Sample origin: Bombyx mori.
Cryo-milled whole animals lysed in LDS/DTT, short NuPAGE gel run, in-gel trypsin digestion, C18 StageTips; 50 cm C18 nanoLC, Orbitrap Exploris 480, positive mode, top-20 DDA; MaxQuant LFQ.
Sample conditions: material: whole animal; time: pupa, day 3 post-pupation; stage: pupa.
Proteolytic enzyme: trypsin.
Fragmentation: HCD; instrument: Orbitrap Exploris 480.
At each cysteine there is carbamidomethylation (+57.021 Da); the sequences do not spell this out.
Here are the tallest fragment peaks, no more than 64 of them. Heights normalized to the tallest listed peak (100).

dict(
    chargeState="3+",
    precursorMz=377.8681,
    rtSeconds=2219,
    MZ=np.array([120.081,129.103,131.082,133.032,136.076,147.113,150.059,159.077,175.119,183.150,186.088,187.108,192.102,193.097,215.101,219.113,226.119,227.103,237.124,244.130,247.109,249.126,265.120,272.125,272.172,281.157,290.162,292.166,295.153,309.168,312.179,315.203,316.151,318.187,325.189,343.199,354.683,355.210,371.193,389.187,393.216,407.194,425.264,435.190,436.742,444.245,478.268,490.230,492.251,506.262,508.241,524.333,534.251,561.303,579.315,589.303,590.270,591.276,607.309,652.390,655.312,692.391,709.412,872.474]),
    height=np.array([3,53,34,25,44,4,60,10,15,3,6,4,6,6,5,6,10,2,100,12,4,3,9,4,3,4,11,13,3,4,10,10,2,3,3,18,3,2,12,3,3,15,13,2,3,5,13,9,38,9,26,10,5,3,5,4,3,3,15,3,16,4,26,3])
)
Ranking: {"SATYGQVIHR": 0.99}
Mods: none
Calculated mass: 1130.5833 Da
Precursor error: -0.7 ppm
Cleavages seen: 8 of 9
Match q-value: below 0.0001
Precursor neutral mass: 1130.582 Da
Assignments: [(131.082, "a2+"), (136.076, "imm Y"), (159.077, "b2+"), (175.119, "y1+"), (295.153, "y2-NH3+"), (312.179, "y2+"), (318.187, "y5-NH3++"), (355.210, "y6++"), (425.264, "y3+"), (436.742, "y7++"), (524.333, "y4+"), (652.390, "y5+"), (692.391, "y6-NH3+"), (709.412, "y6+"), (872.474, "y7+")]